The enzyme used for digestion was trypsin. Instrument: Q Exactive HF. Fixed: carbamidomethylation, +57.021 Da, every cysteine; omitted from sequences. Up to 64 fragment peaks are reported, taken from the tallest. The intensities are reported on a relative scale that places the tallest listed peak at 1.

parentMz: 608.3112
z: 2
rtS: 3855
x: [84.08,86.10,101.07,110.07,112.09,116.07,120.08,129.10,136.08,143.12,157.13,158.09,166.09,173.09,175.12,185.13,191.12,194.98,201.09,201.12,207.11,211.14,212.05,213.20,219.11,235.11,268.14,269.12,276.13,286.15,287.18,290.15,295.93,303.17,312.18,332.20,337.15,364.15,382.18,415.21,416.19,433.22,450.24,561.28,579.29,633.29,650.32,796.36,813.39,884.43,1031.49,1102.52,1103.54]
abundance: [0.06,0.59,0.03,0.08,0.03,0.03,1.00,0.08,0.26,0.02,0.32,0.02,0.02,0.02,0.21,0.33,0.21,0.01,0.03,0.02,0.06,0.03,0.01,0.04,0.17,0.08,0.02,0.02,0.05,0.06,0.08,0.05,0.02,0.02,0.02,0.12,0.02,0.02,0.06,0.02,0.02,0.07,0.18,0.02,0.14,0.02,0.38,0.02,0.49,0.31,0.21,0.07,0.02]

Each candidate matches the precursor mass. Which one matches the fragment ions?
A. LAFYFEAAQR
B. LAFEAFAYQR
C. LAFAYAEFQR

Answer: C

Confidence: almost certain
Identified fragments: 86.10 is imm(L/I) | 101.07 is imm(Q) | 112.09 is imm(R-NH3) | 120.08 is imm(F) | 136.08 is imm(Y) | 157.13 is a2 | 158.09 is y1-NH3 | 173.09 is int(AE-CO) | 175.12 is y1 | 185.13 is b2 | 191.12 is int(AF-CO) | 201.09 is int(AE) | 207.11 is int(AY-CO) | 219.11 is int(AF) | 235.11 is int(AY) | 276.13 is int(FQ) | 286.15 is y2-NH3 | 290.15 is int(AFA) | 303.17 is y2 | 332.20 is b3 | 364.15 is int(YAE) | 382.18 is int(FAY) | 433.22 is y3-NH3 | 450.24 is y3 | 561.28 is y4-H2O | 579.29 is y4 | 650.32 is y5 | 796.36 is y6-NH3 | 813.39 is y6 | 884.43 is y7 | 1031.49 is y8 | 1102.52 is y9